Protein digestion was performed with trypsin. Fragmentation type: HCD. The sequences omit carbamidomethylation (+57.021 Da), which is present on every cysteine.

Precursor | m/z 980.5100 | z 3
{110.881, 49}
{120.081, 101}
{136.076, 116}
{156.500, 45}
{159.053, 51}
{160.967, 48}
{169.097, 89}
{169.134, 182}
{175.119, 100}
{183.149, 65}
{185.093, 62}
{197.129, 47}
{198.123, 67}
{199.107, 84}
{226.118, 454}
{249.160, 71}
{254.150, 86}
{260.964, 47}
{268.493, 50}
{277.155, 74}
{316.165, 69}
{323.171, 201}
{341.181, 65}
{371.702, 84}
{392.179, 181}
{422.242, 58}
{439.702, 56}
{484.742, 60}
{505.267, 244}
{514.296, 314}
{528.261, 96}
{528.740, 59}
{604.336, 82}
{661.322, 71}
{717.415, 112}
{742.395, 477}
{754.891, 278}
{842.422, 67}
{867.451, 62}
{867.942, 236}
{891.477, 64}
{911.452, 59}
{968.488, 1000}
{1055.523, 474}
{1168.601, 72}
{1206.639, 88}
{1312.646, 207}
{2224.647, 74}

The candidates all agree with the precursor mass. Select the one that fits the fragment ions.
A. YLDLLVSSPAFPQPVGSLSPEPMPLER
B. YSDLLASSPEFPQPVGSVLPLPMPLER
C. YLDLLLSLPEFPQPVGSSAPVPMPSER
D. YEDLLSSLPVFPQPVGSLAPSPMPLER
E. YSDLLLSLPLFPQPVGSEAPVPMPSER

A. Matching the b and y ions to the spectrum gives 19 for A, 5 for B, 4 for C, 5 for D and 1 for E.

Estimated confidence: 0.99
Peaks accounted for: 120.081: imm(F), 136.076: imm(Y), 169.097: int PA, 169.134: int PV-CO, 175.119: y1, 185.093: int SP, 197.129: int PV, 198.123: int PQ-CO, 226.118: int PQ, 249.160: a2, 254.150: int PVG, 277.155: b2, 316.165: int PAF, 323.171: y5 2+, 341.181: int PVGS, 371.702: y6 2+, 392.179: b3, 422.242: int PQPV, 484.742: y8 2+, 505.267: b4, 514.296: y4, 528.261: y9 2+, 717.415: b6, 742.395: y6, 754.891: y14 2+, 867.451: y16 2+, 891.477: b8, 968.488: y8, 1055.523: y9, 1168.601: y10, 1206.639: b11, 1312.646: y12